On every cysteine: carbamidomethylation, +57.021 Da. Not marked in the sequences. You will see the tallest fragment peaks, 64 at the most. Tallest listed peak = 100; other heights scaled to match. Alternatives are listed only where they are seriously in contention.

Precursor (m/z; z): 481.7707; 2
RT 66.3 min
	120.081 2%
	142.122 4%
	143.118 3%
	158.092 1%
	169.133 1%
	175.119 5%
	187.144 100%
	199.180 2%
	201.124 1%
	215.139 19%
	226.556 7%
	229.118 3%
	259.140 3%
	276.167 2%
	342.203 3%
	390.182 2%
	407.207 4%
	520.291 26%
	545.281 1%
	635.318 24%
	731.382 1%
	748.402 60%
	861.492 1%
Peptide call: TIIDLMTR (prob. 0.99)
Elemental formula: C41H75N11O13S | Calculated monoisotopic mass: 961.5267 Da | Precursor error: +0.2 ppm | Explained intensity: 93% | Bonds covered: 7 of 7 | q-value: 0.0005 | Source protein: ATP-citrate synthase (DAEQUDRAFT_811794, A0A165Q2G3) | Protein positions: 371-378 | Measured neutral mass: 961.527 Da
Matched peaks:
158.092: y(1)-17
175.119: y(1)
187.144: a(2)
201.124: internal-ID-28
215.139: b(2)
229.118: internal-ID
259.140: y(2)-17
276.167: y(2)
342.203: internal-IID
390.182: y(3)-17
407.207: y(3)
520.291: y(4)
635.318: y(5)
731.382: y(6)-17
748.402: y(6)
861.492: y(7)

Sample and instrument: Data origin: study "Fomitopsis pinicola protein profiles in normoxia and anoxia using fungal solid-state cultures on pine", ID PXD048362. Sampled organism(s): Fomitopsis pinicola. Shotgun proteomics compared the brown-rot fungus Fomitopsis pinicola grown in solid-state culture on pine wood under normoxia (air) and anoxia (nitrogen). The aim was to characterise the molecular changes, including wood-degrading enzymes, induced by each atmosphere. Digested with trypsin. Which instrument? Orbitrap Exploris 480.